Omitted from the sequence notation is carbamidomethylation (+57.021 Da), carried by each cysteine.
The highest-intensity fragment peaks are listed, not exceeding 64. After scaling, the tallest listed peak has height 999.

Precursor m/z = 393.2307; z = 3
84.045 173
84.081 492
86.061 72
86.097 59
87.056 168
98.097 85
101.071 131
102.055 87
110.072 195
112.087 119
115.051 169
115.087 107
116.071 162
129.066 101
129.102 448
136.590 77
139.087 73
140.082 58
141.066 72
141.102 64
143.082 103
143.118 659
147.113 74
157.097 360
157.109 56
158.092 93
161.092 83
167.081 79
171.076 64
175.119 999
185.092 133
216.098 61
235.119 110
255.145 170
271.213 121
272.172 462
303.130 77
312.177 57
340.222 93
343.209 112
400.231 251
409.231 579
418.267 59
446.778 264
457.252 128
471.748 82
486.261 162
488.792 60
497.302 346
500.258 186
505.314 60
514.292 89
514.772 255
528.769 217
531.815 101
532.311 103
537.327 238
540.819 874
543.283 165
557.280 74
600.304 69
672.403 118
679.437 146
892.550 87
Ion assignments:
y1	175.119
y2	312.177
y3	409.231
y4	537.327
y7(2+)	418.267
y8	892.550
y8(2+)	446.778
y9(2+)	497.302
b2	185.092
y1-H2O	157.109
y1-NH3	158.092
y9-NH3(2+)	488.792
b2-H2O	167.081
a2	157.097
internal TGG	216.098
imm. K-NH3	84.081
imm. L/I	86.097
imm. H	110.072
imm. R-NH3	112.087
Sequence: SPTGGIKKPHR
Estimated confidence: confident
Monoisotopic mass: 1176.6727 Da
Protein match: Histone H3.X (H3Y2, P0DPK5)
Position in protein: 31-41
Protein's organism: Homo sapiens
Specificity: one end was not made by the enzyme
Residues whose order the peaks leave open: S1-P2, G5-K7

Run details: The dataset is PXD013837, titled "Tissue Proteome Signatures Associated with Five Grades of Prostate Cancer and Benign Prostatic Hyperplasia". The analysed material came from Homo sapiens. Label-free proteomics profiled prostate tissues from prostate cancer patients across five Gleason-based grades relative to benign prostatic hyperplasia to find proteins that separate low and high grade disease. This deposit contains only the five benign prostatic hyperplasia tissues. Recorded for this sample: material: prostate tissue; clinical group: benign prostatic hyperplasia. The digestion used trypsin. For these measurements the instrument was Q Exactive and fragmentation was done by HCD.